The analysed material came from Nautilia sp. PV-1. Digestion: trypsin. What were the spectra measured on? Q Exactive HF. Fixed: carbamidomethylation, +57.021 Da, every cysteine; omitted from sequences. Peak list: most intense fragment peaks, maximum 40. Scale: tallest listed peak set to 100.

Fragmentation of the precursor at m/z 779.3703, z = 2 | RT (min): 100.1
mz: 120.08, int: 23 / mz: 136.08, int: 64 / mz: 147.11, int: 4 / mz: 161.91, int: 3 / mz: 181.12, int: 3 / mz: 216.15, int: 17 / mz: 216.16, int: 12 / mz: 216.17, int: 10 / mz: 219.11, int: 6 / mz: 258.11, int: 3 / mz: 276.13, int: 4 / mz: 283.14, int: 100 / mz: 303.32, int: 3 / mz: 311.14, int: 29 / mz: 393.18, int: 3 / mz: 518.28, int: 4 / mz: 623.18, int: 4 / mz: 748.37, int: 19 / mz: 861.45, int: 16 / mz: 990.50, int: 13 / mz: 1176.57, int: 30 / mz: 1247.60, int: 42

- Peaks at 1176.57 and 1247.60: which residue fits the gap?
  A residue mass of 71.04, that of alanine (A), matches the observed gap of 71.03.

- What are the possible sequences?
  #1 YFAGEELTEEEIK (0.99)

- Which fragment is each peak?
  a2 (283.14); immonium Y (136.08); y11 (1247.60); y10 (1176.57); b2 (311.14); immonium F (120.08); y6 (748.37); y7 (861.45); y8 (990.50); int(FA) (219.11); int(FAG) (276.13); y1 (147.11); y4 (518.28); int(AGE) (258.11)

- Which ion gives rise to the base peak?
  m/z 283.14 is identified as a2, representing the first 2 residues (YF), charge 1+, minus CO.

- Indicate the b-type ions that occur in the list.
  b2.

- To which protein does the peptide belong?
  Elongation factor G (fusA, B9L7K0, Nautilia profundicola), residues 231 to 243.